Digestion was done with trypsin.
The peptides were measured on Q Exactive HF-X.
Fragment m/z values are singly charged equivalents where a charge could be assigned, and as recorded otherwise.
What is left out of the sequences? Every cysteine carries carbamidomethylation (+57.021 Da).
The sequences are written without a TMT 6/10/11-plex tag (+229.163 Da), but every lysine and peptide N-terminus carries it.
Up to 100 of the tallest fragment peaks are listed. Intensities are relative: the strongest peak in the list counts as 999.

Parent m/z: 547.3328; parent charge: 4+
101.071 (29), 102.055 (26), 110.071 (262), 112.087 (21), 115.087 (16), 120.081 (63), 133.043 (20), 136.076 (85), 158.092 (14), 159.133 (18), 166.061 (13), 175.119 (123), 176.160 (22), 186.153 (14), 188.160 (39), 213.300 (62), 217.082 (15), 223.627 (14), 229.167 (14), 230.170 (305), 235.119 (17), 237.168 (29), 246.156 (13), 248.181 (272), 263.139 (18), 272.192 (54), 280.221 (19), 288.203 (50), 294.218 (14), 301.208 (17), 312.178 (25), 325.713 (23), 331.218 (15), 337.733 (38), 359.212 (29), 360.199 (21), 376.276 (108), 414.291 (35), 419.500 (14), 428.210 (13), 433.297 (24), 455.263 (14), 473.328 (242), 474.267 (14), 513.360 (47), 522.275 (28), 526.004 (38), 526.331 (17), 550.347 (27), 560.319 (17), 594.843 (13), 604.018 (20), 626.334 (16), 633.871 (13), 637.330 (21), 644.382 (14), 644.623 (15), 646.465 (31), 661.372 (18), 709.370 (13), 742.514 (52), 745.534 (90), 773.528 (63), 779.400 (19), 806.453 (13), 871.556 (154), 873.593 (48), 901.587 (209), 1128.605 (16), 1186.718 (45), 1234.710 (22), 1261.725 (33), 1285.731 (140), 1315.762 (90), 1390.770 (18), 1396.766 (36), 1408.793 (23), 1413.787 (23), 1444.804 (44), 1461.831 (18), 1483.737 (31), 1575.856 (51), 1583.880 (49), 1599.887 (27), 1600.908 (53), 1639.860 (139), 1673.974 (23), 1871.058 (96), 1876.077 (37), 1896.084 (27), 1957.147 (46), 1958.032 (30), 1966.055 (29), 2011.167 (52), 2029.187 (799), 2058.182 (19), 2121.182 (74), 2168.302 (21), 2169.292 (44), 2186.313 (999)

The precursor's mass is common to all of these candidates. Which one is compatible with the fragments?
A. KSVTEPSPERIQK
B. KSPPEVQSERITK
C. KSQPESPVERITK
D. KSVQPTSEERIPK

D, KSVQPTSEERIPK. Counting the matched b and y ions gives 6 for A, 4 for B, 5 for C and 18 for D.

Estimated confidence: 99%
Identified fragments: 101.071 = immonium Q; 102.055 = immonium E; 112.087 = immonium R-NH3; 230.170 = tag ion; 237.168 = y2++; 294.218 = b1++; 337.733 = b2++; 376.276 = y1; 473.328 = y2; 550.347 = b6++; 594.843 = y8++; 646.465 = a2; 742.514 = y4; 745.534 = a3; 773.528 = b3; 871.556 = y5; 873.593 = a4; 901.587 = b4; 1186.718 = b7; 1285.731 = y9; 1315.762 = b8; 1396.766 = y10-NH3; 1413.787 = y10; 1444.804 = b9; 1583.880 = b10-NH3; 1599.887 = y12; 1600.908 = b10; 2186.313 = prec